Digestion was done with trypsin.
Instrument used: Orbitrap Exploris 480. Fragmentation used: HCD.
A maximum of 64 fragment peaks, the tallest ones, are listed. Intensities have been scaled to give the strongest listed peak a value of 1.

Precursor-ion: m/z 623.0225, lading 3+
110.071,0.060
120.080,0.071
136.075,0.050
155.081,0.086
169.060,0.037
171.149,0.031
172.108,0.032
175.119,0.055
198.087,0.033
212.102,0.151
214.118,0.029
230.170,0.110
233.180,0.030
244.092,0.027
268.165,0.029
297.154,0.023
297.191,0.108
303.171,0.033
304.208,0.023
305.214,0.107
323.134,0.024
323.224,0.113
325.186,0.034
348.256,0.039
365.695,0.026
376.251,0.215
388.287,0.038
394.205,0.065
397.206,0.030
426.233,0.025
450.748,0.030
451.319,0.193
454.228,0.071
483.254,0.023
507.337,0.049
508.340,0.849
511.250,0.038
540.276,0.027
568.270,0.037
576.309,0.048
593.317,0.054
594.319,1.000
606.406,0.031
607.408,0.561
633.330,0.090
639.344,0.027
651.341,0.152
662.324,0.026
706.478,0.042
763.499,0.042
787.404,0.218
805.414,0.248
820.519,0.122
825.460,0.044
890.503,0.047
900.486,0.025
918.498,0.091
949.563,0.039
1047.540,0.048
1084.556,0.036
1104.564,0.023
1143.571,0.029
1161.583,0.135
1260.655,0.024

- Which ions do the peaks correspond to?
  155.08 internal GP | 212.10 internal GPG | 214.12 internal GGV | 244.09 internal EGG | 268.17 internal PGL | 304.21 y3^2+ | 305.21 whole tag | 325.19 internal GPGL | 348.26 a1 | 376.25 b1 | 397.21 internal PGLE | 451.32 y1 | 454.23 internal PGLEG | 508.34 y2 | 511.25 internal PGLEGG | 576.31 b2-H2O | 594.32 b2 | 607.41 y3 | 633.33 b3-H2O | 651.34 b3 | 706.48 y4 | 763.50 y5 | 787.40 b5-H2O | 805.41 b5 | 820.52 y6 | 890.50 a6 | 900.49 b6-H2O | 918.50 b6 | 949.56 y7 | 1047.54 b7 | 1104.56 b8 | 1143.57 b9-H2O | 1161.58 b9 | 1260.66 b10

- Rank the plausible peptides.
  (tmtpro)-AW(diox)GPGLEGGVVGK(tmtpro)
P(correct): 0.90

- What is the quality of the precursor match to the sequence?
  The expected m/z is 623.0238, making the error -2.1 ppm.

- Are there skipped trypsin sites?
  No missed sites.

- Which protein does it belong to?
  Filamin-A (FLNA, P21333), residues 581 to 593.